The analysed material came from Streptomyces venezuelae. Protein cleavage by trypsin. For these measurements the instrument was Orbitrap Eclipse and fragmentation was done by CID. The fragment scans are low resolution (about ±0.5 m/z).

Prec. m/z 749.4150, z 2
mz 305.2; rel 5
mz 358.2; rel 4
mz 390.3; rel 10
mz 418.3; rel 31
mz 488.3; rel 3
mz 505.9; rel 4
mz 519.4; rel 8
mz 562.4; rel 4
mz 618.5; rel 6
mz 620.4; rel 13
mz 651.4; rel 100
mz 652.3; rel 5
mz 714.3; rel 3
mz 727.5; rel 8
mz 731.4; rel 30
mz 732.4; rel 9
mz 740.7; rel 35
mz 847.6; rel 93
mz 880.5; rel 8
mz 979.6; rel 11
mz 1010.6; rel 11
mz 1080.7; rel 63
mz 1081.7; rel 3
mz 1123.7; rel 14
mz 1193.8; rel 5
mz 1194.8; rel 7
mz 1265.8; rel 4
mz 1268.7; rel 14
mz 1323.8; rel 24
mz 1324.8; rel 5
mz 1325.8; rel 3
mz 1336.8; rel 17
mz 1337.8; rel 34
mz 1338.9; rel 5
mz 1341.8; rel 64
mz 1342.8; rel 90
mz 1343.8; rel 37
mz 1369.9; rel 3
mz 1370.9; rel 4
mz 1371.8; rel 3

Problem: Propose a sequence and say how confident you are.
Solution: [TMTpro]-ITVNDYLAER (0.99)

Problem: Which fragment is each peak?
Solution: 358.2 (y3-NH3), 390.3 (a1), 418.3 (b1), 488.3 (y4), 519.4 (b2), 618.5 (b3), 651.4 (y5), 652.3 (y5 13C), 740.7 (p-H2O++), 847.6 (b5), 880.5 (y7), 979.6 (y8), 1010.6 (b6), 1080.7 (y9), 1081.7 (y9 13C), 1123.7 (b7), 1194.8 (b8), 1323.8 (b9), 1324.8 (b9 13C)

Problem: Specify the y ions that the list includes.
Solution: y4, y5, y7, y8 and y9.